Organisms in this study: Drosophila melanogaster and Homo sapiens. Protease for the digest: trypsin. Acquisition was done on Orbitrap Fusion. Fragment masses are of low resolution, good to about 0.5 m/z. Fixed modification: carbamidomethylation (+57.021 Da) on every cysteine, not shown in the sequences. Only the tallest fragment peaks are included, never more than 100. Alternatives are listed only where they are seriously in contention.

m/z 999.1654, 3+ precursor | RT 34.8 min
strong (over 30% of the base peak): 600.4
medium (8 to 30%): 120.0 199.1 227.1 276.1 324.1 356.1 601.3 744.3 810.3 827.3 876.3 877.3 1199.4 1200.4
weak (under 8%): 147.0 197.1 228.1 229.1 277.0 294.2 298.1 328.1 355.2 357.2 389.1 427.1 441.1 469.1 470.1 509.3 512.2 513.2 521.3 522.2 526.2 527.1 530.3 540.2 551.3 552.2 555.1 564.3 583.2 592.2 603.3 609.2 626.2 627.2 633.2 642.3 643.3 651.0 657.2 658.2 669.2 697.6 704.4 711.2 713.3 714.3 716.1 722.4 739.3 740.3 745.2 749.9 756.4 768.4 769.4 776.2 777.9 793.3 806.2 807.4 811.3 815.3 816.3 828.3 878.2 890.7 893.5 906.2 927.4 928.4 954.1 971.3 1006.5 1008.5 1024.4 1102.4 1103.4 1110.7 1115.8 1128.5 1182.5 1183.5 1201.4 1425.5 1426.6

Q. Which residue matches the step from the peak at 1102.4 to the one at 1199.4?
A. A difference of 97.0 is observed; it matches proline (P), residue mass 97.1.

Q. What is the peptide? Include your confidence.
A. ILNNAMVAPEEIFQPEPPEPEENLFK, 99%

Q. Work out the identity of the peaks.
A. 600.4 (y10++), 120.0 (Imm-F), 227.1 (b2), 1199.4 (y10), 1200.4 (y10 isotope), 876.3 (y7), 276.1 (y2-H2O), 827.3 (b8), 810.3 (b8-NH3), 324.1 (b3-NH3), 199.1 (a2), 828.3 (b8 isotope), 756.4 (b7), 657.2 (b6), 147.0 (y1), 526.2 (b5), 1102.4 (y9), 521.3 (y4), 294.2 (y2)

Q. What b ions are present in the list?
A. b2, b5, b6, b7 and b8.